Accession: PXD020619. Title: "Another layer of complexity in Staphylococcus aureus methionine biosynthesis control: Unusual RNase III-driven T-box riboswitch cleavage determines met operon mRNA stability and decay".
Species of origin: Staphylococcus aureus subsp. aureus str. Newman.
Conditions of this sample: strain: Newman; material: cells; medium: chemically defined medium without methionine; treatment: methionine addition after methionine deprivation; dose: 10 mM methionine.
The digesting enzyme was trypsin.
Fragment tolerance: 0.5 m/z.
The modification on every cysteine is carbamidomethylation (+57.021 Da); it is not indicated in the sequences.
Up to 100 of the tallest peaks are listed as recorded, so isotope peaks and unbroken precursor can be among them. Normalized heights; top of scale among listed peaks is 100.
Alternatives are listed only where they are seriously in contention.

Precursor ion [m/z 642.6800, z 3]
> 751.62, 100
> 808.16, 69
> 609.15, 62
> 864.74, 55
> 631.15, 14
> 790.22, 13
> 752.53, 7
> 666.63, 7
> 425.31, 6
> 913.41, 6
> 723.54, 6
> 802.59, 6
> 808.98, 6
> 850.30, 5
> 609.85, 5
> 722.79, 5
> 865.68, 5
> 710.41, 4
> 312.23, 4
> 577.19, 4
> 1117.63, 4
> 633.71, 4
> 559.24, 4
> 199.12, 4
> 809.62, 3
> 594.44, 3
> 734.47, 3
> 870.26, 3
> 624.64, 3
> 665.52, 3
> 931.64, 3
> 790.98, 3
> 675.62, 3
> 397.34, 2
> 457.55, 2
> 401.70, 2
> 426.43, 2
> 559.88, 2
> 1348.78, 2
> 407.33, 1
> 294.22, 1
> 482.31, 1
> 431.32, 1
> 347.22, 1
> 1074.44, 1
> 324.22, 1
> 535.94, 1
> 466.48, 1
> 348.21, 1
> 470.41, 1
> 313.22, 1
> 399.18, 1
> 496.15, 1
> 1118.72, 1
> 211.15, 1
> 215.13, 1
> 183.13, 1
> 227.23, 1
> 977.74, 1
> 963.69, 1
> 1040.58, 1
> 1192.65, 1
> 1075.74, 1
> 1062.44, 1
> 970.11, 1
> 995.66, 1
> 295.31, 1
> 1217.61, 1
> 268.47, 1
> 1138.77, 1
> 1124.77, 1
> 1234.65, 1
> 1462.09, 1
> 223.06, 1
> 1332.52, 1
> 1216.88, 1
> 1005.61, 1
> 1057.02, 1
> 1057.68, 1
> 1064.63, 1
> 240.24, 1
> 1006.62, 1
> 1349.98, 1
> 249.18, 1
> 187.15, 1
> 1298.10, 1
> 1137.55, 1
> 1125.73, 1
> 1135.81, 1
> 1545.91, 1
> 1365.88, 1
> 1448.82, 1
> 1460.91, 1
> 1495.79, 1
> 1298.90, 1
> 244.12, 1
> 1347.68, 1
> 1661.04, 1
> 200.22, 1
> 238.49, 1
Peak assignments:
- b2, 199.12
- b3, 312.23
- a4, 397.34
- b4, 425.31
- b4 13C, 426.43
- y8^2, 559.24
- y4, 594.44
- y9^2 or y15^3, 609.15
- b11^2, 631.15
- y5, 665.52
- y10^2, 666.63
- b7, 710.41
- y11^2, 722.79
- y12^2, 751.62
- y6, 802.59
- y13^2, 808.16
- b8, 809.62
- y14^2, 864.74
- y7, 931.64
- y8, 1117.63
- y8 13C, 1118.72
Proposed sequence: TPILGLDVWEHAYYLK[Label:13C(6)15N(2)] (99%)
PTMs: a heavy SILAC label on K16
Formula: C87[13C]6H136N18[15N]2O24
Monoisotopic mass: 1925.0178 Da
Share of listed intensity explained: 75%
Cleavages seen: 11 of 15
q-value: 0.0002
Organism: Staphylococcus aureus
Observed mass: 1925.018 Da
Order not fixed by the main ion series: T1-P2, Y13-K16